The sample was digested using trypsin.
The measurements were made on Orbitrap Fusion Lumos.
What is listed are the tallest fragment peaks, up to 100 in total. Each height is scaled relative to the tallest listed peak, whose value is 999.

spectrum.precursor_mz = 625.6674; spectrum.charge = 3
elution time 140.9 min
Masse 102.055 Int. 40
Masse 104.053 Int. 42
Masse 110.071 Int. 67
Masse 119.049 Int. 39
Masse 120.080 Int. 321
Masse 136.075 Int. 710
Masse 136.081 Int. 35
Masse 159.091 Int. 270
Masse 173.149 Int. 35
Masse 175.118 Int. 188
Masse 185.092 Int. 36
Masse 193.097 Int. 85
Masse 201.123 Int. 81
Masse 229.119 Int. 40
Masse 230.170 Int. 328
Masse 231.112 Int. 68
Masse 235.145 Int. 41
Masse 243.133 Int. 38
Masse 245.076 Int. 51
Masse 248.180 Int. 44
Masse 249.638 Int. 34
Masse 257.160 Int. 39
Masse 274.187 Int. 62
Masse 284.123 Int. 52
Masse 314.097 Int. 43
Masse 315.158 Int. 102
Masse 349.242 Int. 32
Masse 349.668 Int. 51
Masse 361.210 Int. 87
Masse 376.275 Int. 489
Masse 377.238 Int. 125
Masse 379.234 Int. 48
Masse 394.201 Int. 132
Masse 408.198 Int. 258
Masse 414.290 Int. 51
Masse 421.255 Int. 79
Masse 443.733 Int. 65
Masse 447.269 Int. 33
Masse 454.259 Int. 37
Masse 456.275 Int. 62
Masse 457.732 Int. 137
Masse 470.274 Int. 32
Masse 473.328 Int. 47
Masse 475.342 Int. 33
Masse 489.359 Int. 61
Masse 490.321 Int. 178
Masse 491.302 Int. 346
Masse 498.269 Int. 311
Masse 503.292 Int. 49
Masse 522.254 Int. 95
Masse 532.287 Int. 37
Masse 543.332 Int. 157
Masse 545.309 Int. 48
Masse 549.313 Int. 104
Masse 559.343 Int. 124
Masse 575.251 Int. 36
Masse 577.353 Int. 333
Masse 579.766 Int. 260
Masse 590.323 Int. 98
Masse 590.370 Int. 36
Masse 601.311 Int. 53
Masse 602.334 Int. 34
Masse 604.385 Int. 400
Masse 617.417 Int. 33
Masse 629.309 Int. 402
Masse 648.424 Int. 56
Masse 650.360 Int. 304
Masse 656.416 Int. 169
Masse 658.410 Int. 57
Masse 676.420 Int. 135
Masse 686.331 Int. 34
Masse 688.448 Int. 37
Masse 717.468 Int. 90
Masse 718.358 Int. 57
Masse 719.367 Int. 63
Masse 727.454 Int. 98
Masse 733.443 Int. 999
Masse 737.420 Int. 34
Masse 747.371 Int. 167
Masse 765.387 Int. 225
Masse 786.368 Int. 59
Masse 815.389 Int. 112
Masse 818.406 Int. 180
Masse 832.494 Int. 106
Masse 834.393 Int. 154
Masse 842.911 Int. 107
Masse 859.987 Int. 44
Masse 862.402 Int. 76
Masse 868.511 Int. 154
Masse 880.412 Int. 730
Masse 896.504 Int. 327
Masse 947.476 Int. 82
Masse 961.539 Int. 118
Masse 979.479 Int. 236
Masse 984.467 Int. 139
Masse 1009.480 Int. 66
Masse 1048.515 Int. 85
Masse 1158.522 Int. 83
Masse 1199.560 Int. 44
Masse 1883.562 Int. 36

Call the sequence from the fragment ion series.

Since the precursor at m/z 625.6674 has charge 3+, its neutral mass is 1873.980 Da.

y ladder as read from the C-terminus, with water plus a proton (19.018) as the base:
y1 376.275: +357.257 = K(+229.16)
y2 491.302: +115.027 = D
y3 604.385: +113.083 = L/I
y4 717.468: +113.083 = L/I
y5 832.494: +115.026 = D
y6 961.539: +129.045 = E
From the last y ion up to MH+: 913.45 = a gap of unknown composition

From the N-terminus, the b series, with one proton (1.007) as its origin:
b1 361.210: +360.203 = M with the terminal +229.16
b2 498.269: +137.059 = H
b3 629.309: +131.040 = M
b4 815.389: +186.080 = W
b(n) 1158.522: +343.133 = a gap of unknown composition

From b 815.389, y 961.539 and the neutral mass: 99.07 = V

The peptide assignment is (tmt)-MHMWVEDILDK(tmt), for which the calculated mass is 1873.984 Da. The ladders do not distinguish L from I.

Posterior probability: 99%
Peak identities: 102.06 = E immonium | 104.05 = M immonium | 110.07 = H immonium | 159.09 = W immonium | 230.17 = tag ion | 249.64 = b2^2 | 315.16 = b3^2 | 361.21 = b1 | 376.28 = y1 | 408.20 = b4^2 | 457.73 = b5^2 | 470.27 = a2 | 491.30 = y2 | 498.27 = b2 | 522.25 = b6^2 | 579.77 = b7^2 | 601.31 = a3 | 604.39 = y3 | 629.31 = b3 | 717.47 = y4 | 815.39 = b4 | 832.49 = y5 | 961.54 = y6 | 1158.52 = b7
Likely also present: (tmt)-FISVGYVDDTQFVR [z=3] - 175.12 = y1 | 274.19 = y2 | 421.26 = y3 | 490.32 = b2 | 549.31 = y4 | 577.35 = b3 | 650.36 = y5 | 676.42 = b4 | 733.44 = b5 | 765.39 = y6 | 880.41 = y7 | 896.50 = b6 | 979.48 = y8 | 1199.56 = y10